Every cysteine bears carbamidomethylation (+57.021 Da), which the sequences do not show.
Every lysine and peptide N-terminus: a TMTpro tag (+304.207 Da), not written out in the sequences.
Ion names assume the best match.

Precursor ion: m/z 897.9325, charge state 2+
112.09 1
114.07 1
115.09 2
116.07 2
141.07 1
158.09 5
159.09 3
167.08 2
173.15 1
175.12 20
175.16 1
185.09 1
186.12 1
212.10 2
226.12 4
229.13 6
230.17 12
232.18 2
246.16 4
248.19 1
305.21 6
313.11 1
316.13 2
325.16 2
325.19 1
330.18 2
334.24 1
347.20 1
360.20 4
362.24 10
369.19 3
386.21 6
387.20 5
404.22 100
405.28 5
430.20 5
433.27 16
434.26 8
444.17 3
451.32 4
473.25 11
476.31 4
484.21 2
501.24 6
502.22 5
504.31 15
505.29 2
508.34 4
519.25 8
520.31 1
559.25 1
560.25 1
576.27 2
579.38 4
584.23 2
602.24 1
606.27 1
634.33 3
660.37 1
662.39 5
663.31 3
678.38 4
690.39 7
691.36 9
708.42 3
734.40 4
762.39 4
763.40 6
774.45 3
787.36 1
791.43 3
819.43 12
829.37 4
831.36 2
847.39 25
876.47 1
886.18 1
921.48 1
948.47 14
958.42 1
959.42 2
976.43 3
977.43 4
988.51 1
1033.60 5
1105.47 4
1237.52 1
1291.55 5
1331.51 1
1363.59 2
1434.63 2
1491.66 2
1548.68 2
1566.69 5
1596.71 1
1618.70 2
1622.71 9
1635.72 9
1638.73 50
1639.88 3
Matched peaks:
| m/z | ion |
|---|---|
| 175.12 | y1 +R |
| 246.16 | y2 +A |
| 347.20 | y3 +T |
| 404.22 | y4 +G |
| 519.25 | y5 +N[Deamidated] |
| 576.27 | y6 +G |
| 663.31 | y7 +S |
| 847.39 | y9 +PS |
| 976.43 | y10 +E |
| 1105.47 | y11 +E |
| 1291.55 | y12 +W |
| 362.24 | b1 +G |
| 433.27 | b2 +A |
| 504.31 | b3 +A |
| 690.39 | b4 +W |
| 819.43 | b5 +E |
| 948.47 | b6 +E |
| 158.09 | y1-NH3 |
| 229.13 | y2-NH3 |
| 330.18 | y3-NH3 |
| 386.21 | y4-H2O |
| 387.20 | y4-NH3 |
| 501.24 | y5-H2O |
| 502.22 | y5-NH3 |
| 559.25 | y6-NH3 |
| 829.37 | y9-H2O |
| 958.42 | y10-H2O |
| 334.24 | a1 |
| 405.28 | a2 |
| 476.31 | a3 |
| 662.39 | a4 |
| 791.43 | a5 |
| 167.08 | internal-PS-H2O |
| 185.09 | internal-PS |
| 316.13 | internal-WE |
| 444.17 | internal-PSSGN[Deamidated] |
| 112.09 | imm R-NH3 |
| 159.09 | imm W |
| 305.21 | tag ion |
Proposed sequence: GAAWEEPSSGN[Deamidated]GTAR 99%
Modifications: deamidation on N11
Molecular formula: C69[13C]7H116N20[15N]2O28
Calculated monoisotopic mass: 1793.8505 Da
Error: -0.0 ppm
Explained intensity: 58%
Bonds covered: 13 of 14
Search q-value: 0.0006
Source protein: Protein RCC2 (Rcc2, Q8BK67)
Residues: 6-20
Species: Mus musculus
Order not fixed by the main ion series: P7-S8

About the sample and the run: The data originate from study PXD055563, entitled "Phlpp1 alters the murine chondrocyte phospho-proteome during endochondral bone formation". Biological source: Mus musculus. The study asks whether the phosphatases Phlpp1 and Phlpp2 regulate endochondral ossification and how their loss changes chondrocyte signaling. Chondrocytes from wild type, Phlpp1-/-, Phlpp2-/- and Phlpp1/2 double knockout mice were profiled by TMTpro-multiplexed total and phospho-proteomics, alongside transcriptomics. Sample conditions: material: chondrocytes; extract: total protein (unenriched); fraction: 02. Enzyme: trypsin. Mass spectrometer: Orbitrap Fusion Lumos.